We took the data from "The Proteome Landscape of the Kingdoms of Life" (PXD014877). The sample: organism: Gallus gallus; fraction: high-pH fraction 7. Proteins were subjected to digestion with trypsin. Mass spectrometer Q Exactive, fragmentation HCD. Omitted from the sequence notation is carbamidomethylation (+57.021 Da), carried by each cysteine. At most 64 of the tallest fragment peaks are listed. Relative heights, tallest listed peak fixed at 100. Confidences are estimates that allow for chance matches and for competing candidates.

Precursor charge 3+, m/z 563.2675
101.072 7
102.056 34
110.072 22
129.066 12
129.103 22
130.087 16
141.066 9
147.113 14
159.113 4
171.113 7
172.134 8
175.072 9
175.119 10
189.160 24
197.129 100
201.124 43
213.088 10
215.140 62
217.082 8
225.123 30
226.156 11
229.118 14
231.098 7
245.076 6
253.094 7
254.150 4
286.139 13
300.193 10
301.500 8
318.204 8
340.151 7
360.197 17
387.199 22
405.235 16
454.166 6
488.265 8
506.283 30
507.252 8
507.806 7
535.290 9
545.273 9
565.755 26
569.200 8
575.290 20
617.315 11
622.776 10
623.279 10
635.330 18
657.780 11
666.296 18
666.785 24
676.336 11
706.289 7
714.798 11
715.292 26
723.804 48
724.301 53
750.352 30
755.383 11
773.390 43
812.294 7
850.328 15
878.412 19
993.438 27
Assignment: DLGAQAETEPTSQGAGR
Match confidence: 99%
Alternative assignments: n/a
Mods: none
Calculated monoisotopic mass: 1686.7809 Da
Matched intensity: 21%
Backbone bonds with an ion: 7 of 16
Protein: Mitochondrial rRNA methyltransferase 3 (MRM3, A0A8V1AKP0)
Protein positions: 266-282
Observed mass: 1686.781 Da
Peak labels:
101.072 → Imm-Q
102.056 → Imm-E
175.119 → y(1)
201.124 → a(2)
229.118 → b(2)
286.139 → b(3)
360.197 → y(4)
387.199 → y(8)²⁺
575.290 → y(6)
676.336 → y(7)
755.383 → y(8)-H2O
773.390 → y(8)